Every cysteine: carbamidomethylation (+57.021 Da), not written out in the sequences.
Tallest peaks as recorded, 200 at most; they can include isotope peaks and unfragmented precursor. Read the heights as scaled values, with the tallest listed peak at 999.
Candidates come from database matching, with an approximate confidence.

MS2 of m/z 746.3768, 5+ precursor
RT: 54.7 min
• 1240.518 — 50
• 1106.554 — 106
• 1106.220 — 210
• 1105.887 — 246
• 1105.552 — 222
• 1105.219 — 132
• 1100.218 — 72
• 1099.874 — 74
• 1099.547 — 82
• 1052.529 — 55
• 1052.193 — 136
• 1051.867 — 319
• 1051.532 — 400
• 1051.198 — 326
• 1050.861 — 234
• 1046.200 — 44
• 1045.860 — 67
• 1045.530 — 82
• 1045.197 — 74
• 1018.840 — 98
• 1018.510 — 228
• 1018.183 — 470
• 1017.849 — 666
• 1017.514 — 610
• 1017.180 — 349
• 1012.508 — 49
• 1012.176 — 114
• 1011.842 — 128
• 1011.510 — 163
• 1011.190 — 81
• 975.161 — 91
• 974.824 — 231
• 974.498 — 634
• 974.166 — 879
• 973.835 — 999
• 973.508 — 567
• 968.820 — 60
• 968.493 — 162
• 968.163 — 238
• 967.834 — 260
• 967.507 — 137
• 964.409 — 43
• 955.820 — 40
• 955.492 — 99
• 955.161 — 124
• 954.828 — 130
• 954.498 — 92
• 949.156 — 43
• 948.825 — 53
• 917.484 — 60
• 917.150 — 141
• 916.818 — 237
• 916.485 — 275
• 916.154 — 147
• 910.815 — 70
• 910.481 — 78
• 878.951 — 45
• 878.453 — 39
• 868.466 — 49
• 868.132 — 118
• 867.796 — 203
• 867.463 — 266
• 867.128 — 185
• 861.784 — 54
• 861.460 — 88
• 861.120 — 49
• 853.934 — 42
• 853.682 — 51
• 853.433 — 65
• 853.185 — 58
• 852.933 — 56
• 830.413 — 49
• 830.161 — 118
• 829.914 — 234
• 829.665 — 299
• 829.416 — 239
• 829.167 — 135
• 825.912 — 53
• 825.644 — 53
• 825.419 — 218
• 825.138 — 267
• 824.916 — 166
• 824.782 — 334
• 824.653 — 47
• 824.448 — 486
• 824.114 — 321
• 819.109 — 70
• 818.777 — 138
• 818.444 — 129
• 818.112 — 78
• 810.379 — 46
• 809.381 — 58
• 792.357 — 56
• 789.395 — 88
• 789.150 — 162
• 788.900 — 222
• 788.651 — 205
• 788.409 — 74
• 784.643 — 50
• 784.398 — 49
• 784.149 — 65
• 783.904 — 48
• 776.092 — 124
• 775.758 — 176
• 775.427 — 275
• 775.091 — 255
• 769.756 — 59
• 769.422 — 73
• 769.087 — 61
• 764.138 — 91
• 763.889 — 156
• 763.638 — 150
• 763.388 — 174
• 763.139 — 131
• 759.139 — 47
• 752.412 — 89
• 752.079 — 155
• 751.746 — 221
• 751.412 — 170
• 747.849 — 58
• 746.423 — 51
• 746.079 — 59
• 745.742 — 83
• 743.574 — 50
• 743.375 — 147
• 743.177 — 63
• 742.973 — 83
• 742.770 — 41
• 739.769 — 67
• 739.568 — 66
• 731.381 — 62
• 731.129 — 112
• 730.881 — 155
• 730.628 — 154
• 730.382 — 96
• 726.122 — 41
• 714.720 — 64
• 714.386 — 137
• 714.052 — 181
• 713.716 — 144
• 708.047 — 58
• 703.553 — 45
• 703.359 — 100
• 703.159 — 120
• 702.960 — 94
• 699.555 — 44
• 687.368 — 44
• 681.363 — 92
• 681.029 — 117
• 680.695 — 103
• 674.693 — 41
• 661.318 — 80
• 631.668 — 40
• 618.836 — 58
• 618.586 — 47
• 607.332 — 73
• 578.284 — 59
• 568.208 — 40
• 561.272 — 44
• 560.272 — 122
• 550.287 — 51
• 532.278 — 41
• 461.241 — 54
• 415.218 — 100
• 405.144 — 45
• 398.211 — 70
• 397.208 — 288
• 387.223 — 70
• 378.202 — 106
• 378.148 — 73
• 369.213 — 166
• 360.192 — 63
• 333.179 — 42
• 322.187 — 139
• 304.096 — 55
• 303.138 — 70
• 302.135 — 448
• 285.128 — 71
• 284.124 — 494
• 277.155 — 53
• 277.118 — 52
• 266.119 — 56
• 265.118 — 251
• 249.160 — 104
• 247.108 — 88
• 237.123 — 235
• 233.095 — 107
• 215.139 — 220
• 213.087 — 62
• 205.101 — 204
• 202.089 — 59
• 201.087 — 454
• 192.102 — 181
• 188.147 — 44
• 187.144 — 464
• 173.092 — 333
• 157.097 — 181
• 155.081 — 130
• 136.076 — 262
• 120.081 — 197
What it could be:
#1 AETLYTMGDFEFALVFYHRGYKLRPDREFR: 0.99
Modifications: none
Elemental formula: C173H251N45O46S
Calculated monoisotopic mass: 3726.8406 Da
Matched intensity: 64%
Bond coverage: 17 of 29
Order not shown by the fragments: A1-E2, Y17-D26, R27-E28, F29-R30
Fragment assignments: 973.835 is y(23) 3+ 13C; 974.166 is y(23) 3+ 13C2; 1017.849 is y(24) 3+ 13C2; 974.498 is y(23) 3+ 13C3; 1017.514 is y(24) 3+ 13C; 973.508 is y(23) 3+; 284.124 is b(3)-H2O; 824.448 is y(19) 3+ 13C; 1018.183 is y(24) 3+ 13C3; 187.144 is internal-TL-CO; 201.087 is b(2); 302.135 is b(3); 1051.532 is y(25) 3+ 13C2; 1017.180 is y(24) 3+; 824.782 is y(19) 3+ 13C2; 173.092 is a(2); 1051.198 is y(25) 3+ 13C; 824.114 is y(19) 3+; 1051.867 is y(25) 3+ 13C3; 397.208 is b(4)-H2O; 916.485 is y(21) 3+ 13C; 775.427 is y(18) 3+ 13C; 867.463 is y(20) 3+ 13C; 136.076 is Imm-Y; 775.091 is y(18) 3+; 265.118 is internal-YT; 1105.887 is y(26) 3+ 13C2; 916.818 is y(21) 3+ 13C2; 237.123 is internal-YT-CO; 1050.861 is y(25) 3+; 1105.552 is y(26) 3+ 13C; 751.746 is y(17) 3+ 13C; 215.139 is internal-TL; 1106.220 is y(26) 3+ 13C3; 205.101 is internal-TM-CO; 867.796 is y(20) 3+ 13C2; 120.081 is Imm-F; 867.128 is y(20) 3+; 714.052 is y(16) 3+ 13C; 775.758 is y(18) 3+ 13C2; 751.412 is y(17) 3+; 752.079 is y(17) 3+ 13C2; 916.154 is y(21) 3+; 743.375 is precursor-NH3 5+ 13C2; 713.716 is y(16) 3+; 917.150 is y(21) 3+ 13C3; 322.187 is y(2); 714.386 is y(16) 3+ 13C2; 1105.219 is y(26) 3+; 954.828 is y(22) 3+ 13C; 955.161 is y(22) 3+ 13C2; 776.092 is y(18) 3+ 13C3; 560.272 is b(5)-H2O; 868.132 is y(20) 3+ 13C3; 681.029 is y(15) 3+ 13C; 233.095 is internal-TM; 378.202 is internal-TLY; 249.160 is internal-LY-CO; 680.695 is y(15) 3+; 415.218 is b(4); 955.492 is y(22) 3+ 13C3; 954.498 is y(22) 3+; 681.363 is y(15) 3+ 13C2; 752.412 is y(17) 3+ 13C3; 247.108 is internal-YT-H2O; 742.973 is precursor-NH3 5+; 661.318 is b(6)-H2O; 607.332 is y(4); 285.128 is b(3)-H2O 13C; 398.211 is b(4)-H2O 13C; 303.138 is b(3) 13C; 387.223 is a(4); 714.720 is y(16) 3+ 13C3; 743.177 is precursor-NH3 5+ 13C; 360.192 is internal-TLY-H2O; 213.087 is internal-PD; 202.089 is b(2) 13C; 578.284 is b(5); 266.119 is internal-YT 13C; 792.357 is b(7)-H2O; 304.096 is internal-MGD; 461.241 is internal-EFAL; 277.155 is internal-LY; 277.118 is internal-FE; 550.287 is a(5); 1240.518 is b(11)-H2O; 743.574 is precursor-NH3 5+ 13C3; 405.144 is internal-TMGD; 561.272 is b(5)-H2O 13C; 188.147 is internal-TL-CO 13C; 964.409 is b(9)-H2O; 742.770 is precursor-H2O 5+; 631.668 is y(14) 3+

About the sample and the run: The sample comes from Homo sapiens. Digestion was done with trypsin. Precursor fragmentation: HCD.